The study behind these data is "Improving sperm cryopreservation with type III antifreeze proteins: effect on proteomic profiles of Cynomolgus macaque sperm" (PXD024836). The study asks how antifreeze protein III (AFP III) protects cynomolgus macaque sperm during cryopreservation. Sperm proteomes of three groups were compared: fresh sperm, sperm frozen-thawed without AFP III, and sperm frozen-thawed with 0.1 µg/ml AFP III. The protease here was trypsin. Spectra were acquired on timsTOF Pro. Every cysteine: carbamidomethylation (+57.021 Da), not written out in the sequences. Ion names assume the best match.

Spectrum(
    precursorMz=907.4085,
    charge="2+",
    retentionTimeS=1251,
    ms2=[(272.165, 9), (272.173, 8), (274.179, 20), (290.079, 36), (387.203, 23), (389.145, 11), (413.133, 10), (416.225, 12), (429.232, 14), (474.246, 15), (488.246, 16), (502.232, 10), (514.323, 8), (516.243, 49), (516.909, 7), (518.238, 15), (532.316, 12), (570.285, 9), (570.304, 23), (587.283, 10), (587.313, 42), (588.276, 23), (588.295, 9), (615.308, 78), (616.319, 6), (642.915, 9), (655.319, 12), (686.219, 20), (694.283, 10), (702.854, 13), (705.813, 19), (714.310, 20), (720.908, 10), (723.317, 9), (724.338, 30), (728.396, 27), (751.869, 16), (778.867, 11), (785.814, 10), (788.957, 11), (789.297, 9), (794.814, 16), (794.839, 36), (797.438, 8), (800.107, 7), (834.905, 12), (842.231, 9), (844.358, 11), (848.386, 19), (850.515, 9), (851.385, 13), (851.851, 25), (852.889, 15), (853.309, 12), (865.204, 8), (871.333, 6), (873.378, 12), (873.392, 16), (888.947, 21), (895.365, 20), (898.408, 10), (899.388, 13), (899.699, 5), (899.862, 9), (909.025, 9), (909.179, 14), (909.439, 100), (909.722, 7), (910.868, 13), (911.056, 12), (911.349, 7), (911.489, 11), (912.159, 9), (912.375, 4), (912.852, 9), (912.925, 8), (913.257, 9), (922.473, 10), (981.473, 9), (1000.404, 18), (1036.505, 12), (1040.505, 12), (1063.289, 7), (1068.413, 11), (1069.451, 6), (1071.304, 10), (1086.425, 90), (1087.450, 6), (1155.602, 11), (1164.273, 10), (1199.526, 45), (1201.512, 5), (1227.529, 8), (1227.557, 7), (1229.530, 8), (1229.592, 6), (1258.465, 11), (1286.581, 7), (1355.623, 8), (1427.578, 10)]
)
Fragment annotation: 272.173 y2 +PR | 416.225 y4 +GS | 587.283 y6 +NG | 724.338 y7 +H | 1086.425 y10 +SCD | 1199.526 y11 +L | 714.310 y13^2 +EV | 387.203 b3 +ILC | 516.243 b4 +E | 615.308 b5 +V | 728.396 b6 +L | 1227.557 b10 | 1068.413 y10-H2O | 705.813 y13-NH3^2 | 785.814 y14-NH3^2 | 797.438 b7-H2O | 488.246 a4 | 587.313 a5 | 898.408 parent-H2O^2 | 389.145 int(CEV) | 429.232 int(EVLS) | 502.232 int(LCEV)
Peptide candidates:
* ILCEVLSCDHNGGSPR (high)
PTMs: only the fixed ones; Calculated mass: 1812.8247 Da; Intensity explained: 35%; Cleavages seen: 8 of 15; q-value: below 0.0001; Neutral mass: 1812.802 Da; Order not shown by the fragments: I1-C3, S7-D9, N11-G12, G13-S14, P15-R16